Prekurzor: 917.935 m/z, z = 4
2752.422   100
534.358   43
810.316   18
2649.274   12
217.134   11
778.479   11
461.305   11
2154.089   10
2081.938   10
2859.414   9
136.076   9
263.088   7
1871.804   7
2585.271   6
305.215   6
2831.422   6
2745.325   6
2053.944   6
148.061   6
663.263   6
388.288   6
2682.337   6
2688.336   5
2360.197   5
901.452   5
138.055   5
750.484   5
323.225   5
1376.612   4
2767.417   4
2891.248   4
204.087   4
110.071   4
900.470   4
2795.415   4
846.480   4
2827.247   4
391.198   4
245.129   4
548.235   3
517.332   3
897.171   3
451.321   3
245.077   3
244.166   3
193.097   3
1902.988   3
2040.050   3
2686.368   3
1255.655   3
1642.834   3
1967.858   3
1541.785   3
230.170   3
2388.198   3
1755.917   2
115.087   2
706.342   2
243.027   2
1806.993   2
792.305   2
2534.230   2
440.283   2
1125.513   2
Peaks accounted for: 148.061 = y1, 263.088 = y2, 810.316 = y7, 2891.248 = y25, 534.358 = b2, 778.479 = b4, 1541.785 = b11, 1642.834 = b12, 1755.917 = b13, 1902.988 = b14, 2040.050 = b15, 2154.089 = b16, 2388.198 = b18, 2649.274 = b20, 2859.414 = b22, 245.077 = y2-H2O, 792.305 = y7-H2O, 2827.247 = y25-CH4SO, 517.332 = b2-NH3, 2585.271 = b20-CH4SO, 2682.337 = b21-CH4SO, 2795.415 = b22-CH4SO, 750.484 = a4, 2360.197 = a18, 2831.422 = a22, 548.235 = int. PTGYE, 663.263 = int. PTGYED, 110.071 = imm. H, 136.076 = imm. Y, 305.215 = intact tag
ID: TK(+304.21)PFPWGDGNHTLFHNPHM(+15.99)NPLPTGYEDE
Probability: 0.85
PTMs: a TMTpro tag on K2 and oxidation on M19
Share of listed intensity explained: 46%
Backbone bonds with an ion: 13 of 28
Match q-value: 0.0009
Protein match: Cytochrome c oxidase subunit 6A1, mitochondrial (Cox6a1, P10818)
Organism: Rattus norvegicus
Order not shown by the fragments: T1-K2, P3-F4, P5-H11, P17-H18, M19-N20, P21-L22, P23-E27

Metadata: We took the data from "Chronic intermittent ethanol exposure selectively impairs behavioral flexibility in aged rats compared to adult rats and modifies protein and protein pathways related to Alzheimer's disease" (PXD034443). Sample species: Rattus norvegicus. Conditions of this sample: material: hippocampus; time: young adult (8 weeks old at start); tmt mix: ethanol gavage and water gavage rats; fraction: 2. Proteins were digested with trypsin. The mass spectrometer was Q Exactive HF.